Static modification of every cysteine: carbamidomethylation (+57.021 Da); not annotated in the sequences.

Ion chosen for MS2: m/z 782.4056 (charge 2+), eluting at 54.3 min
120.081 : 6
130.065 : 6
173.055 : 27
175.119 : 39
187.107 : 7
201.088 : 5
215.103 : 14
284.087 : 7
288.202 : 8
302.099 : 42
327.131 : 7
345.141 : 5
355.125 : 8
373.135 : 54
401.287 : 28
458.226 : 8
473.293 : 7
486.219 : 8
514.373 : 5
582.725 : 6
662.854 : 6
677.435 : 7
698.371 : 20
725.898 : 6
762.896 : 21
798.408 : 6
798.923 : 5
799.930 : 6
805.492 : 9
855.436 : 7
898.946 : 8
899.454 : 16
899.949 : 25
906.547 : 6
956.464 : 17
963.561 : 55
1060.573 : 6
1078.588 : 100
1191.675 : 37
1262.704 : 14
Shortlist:
1) N(deam)GEALDGTQYILIR - 98%
Calculated monoisotopic mass: 1562.7940 Da | Explained intensity: 71% | Backbone bonds with an ion: 12 of 13 | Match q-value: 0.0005 | Source protein: Large ribosomal subunit protein bL9 (rplI, B8GVN4) | Measured neutral mass: 1562.797 Da
Fragment ions:
120.081 : 6 <?>
130.065 : 6 <?>
173.055 : 27 <b2+>
175.119 : 39 <y1+>
187.107 : 7 <?>
201.088 : 5 <int. EA>
215.103 : 14 <?>
284.087 : 7 <b3-H2O+>
288.202 : 8 <y2+>
302.099 : 42 <b3+>
327.131 : 7 <?>
345.141 : 5 <a4+>
355.125 : 8 <b4-H2O+>
373.135 : 54 <b4+>
401.287 : 28 <y3+>
458.226 : 8 <a5+>
473.293 : 7 <?>
486.219 : 8 <b5+>
514.373 : 5 <y4+>
582.725 : 6 <?>
662.854 : 6 <?>
677.435 : 7 <y5+>
698.371 : 20 <?>
725.898 : 6 <?>
762.896 : 21 <?>
798.408 : 6 <?>
798.923 : 5 <?>
799.930 : 6 <?>
805.492 : 9 <y6+>
855.436 : 7 <?>
898.946 : 8 <?>
899.454 : 16 <?>
899.949 : 25 <?>
906.547 : 6 <y7+>
956.464 : 17 <?>
963.561 : 55 <y8+>
1060.573 : 6 <y9-H2O+>
1078.588 : 100 <y9+>
1191.675 : 37 <y10+>
1262.704 : 14 <y11+>

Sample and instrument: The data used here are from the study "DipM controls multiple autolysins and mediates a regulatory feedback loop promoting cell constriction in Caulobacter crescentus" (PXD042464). This sample is of Caulobacter vibrioides origin. Digestion protease: trypsin. Setup: Q Exactive Plus, HCD.